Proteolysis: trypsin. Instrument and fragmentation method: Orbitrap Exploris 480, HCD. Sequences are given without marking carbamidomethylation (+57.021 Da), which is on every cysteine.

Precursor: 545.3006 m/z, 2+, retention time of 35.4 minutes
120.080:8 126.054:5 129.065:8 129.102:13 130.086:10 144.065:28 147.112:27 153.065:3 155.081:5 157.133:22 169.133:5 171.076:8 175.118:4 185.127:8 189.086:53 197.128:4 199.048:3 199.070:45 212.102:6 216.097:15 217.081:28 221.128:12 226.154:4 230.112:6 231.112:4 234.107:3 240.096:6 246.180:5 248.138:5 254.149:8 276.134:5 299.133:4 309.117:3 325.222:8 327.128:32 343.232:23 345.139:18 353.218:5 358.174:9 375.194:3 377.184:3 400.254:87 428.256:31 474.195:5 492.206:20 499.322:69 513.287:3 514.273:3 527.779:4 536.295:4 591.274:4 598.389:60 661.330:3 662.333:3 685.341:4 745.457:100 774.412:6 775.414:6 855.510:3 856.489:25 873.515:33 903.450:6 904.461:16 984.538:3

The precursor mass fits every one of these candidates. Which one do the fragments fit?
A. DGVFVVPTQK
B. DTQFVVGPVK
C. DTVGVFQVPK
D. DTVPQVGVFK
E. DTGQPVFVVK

Best fit: B
The counts of b and y ions that match are 1 for A, 12 for B, 4 for C, 3 for D and 4 for E.

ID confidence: 0.99
Annotation:
imm(F)	120.080
y1-H2O	129.102
y1-NH3	130.086
y1	147.112
GP internal	155.081
PV-CO internal	169.133
a2	189.086
PV internal	197.128
b2-H2O	199.070
TQ-H2O internal	212.102
b2	217.081
TQ internal	230.112
y2	246.180
QF-CO internal	248.138
VGP internal	254.149
QF internal	276.134
y3-H2O	325.222
b3-H2O	327.128
y3	343.232
b3	345.139
VVGP internal	353.218
y4	400.254
b4-H2O	474.195
b4	492.206
y5	499.322
precursor-H2O++	536.295
b5	591.274
y6	598.389
y7	745.457
y8-NH3	856.489
y8	873.515